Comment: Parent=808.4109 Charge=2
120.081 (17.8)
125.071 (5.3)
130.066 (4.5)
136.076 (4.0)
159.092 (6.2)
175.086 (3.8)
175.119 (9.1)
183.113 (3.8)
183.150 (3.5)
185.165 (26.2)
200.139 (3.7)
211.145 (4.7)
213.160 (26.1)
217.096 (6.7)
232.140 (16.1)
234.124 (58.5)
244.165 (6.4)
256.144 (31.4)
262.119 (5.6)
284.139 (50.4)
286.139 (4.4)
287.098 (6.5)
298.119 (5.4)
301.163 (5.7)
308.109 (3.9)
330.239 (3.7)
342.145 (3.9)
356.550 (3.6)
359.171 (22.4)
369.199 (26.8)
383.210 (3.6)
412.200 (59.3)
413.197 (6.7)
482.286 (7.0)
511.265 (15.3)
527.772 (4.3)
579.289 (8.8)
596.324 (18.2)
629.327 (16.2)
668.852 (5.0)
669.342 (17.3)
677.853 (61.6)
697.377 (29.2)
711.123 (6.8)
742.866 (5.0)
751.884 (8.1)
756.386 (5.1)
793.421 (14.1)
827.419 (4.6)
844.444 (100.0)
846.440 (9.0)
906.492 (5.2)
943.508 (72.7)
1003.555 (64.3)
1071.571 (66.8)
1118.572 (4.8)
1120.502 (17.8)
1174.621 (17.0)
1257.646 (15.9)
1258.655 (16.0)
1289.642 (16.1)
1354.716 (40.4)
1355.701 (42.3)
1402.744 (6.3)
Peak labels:
  175.12 y(1)
  232.14 y(2)
  369.20 y(3)
  482.29 y(4)
  596.32 y(5)
  697.38 y(6)
  844.44 y(7)
  943.51 y(8)
  1071.57 y(9)
  1257.65 y(10)
  629.33 y(10)^2
  677.85 y(11)^2
  262.12 b(2)
  359.17 b(3)
  827.42 y(7)-17
  527.77 y(9)-17^2
  668.85 y(11)-18^2
  669.34 y(11)-17^2
  342.15 b(3)-17
  234.12 a(2)
  256.14 internal-PW-28
  284.14 internal-PW
  412.20 internal-PWQ
  511.27 internal-PWQV
  120.08 Imm-F
  159.09 Imm-W
  1258.66 y(10) isotope
Best hit: NFPWQVFTNIHGR
Assignment confidence: near certain
Competing matches: none close
Mods: none
Monoisotopic mass: 1614.8055 Da
Precursor mass error: +1.1 ppm
Matched intensity: 65%
Protein: Complement C1r subcomponent (C1R, P00736)
Precursor neutral mass: 1614.807 Da

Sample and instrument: Sample from Homo sapiens. Fragmentation was carried out by HCD.